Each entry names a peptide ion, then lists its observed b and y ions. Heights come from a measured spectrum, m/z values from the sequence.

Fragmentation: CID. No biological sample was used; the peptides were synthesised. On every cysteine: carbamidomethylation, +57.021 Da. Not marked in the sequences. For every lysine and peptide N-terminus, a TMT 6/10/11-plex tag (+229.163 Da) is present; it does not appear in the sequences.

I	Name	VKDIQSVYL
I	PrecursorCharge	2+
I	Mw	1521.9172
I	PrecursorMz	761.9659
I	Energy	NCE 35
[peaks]
295.165 [3] (y2)
329.239 [2] (b1)
457.807 [3] (b4++)
521.837 [13] (b5++)
565.353 [28] (b6++)
609.324 [1] (y5)
614.887 [91] (b7++)
686.497 [2] (b2)
696.419 [100] (b8++)
722.408 [2] (y6)
801.523 [12] (b3)
914.608 [3] (b4)
1042.666 [4] (b5)
1129.698 [1] (b6)
1194.693 [2] (y8)
1228.767 [3] (b7)
END

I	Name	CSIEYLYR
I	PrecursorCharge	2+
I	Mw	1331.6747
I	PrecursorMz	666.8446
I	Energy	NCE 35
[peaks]
338.182 [6] (y2)
390.201 [18] (b1)
451.266 [5] (y3)
477.233 [14] (b2)
590.317 [17] (b3)
614.330 [80] (y4)
719.360 [100] (b4)
743.372 [11] (y5)
856.456 [13] (y6)
882.423 [63] (b5)
943.488 [36] (y7)
995.507 [68] (b6)
1158.570 [25] (b7)
END

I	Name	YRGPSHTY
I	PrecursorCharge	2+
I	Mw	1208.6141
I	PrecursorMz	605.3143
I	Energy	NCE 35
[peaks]
182.081 [1] (y1)
283.129 [12] (y2)
352.208 [1] (b4++)
393.234 [8] (b1)
395.724 [5] (b5++)
409.201 [3] (y7++)
420.188 [9] (y3)
464.254 [69] (b6++)
507.220 [35] (y4)
514.777 [100] (b7++)
549.335 [27] (b2)
661.294 [15] (y6)
703.409 [3] (b4)
790.441 [14] (b5)
817.395 [8] (y7)
927.500 [22] (b6)
END

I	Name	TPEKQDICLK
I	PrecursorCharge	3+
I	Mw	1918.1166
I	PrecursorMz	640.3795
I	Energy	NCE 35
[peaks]
331.218 [17] (b1)
376.276 [12] (y1)
457.789 [4] (b4++)
489.360 [8] (y2)
521.818 [5] (b5++)
557.313 [13] (b3)
579.332 [100] (b6++)
649.390 [14] (y3)
681.913 [21] (y7++)
715.889 [13] (b8++)
746.434 [2] (y8++)
762.474 [61] (y4)
772.431 [7] (b9++)
794.960 [99] (y9++)
877.501 [6] (y5)
1005.560 [3] (y6)
1157.657 [2] (b6)
1430.771 [1] (b8)
END

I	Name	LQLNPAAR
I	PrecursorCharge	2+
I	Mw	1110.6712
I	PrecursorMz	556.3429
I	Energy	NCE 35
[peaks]
175.119 [16] (y1)
246.156 [2] (y2)
343.254 [31] (b1)
414.246 [19] (y4)
471.313 [38] (b2)
528.289 [26] (y5)
584.397 [18] (b3)
641.373 [23] (y6)
698.440 [100] (b4)
769.432 [61] (y7)
795.493 [2] (b5)
866.530 [26] (b6)
937.567 [42] (b7)
END

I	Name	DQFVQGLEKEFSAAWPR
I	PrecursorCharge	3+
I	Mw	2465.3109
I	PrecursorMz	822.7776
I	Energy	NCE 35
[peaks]
272.172 [8] (y2)
344.182 [3] (y6++)
345.197 [25] (b1)
458.251 [8] (y3)
473.256 [16] (b2)
529.288 [6] (y4)
600.325 [10] (y5)
620.324 [31] (b3)
660.867 [52] (y9++)
687.357 [29] (y6)
719.393 [30] (b4)
725.388 [17] (y10++)
752.432 [30] (b9++)
781.930 [14] (y11++)
810.441 [18] (y12++)
834.426 [26] (y7)
847.451 [21] (b5)
874.470 [19] (y13++)
890.488 [21] (b11++)
904.473 [16] (b6)
924.004 [17] (y14++)
934.004 [24] (b12++)
963.468 [17] (y8)
969.522 [47] (b13++)
997.539 [30] (y15++)
1005.041 [100] (b14++)
1017.557 [12] (b7)
1061.568 [52] (y16++)
1098.080 [28] (b15++)
1146.599 [39] (b8)
1320.726 [7] (y9)
1449.769 [4] (y10)
1619.874 [4] (y12)
1747.933 [1] (y13)
END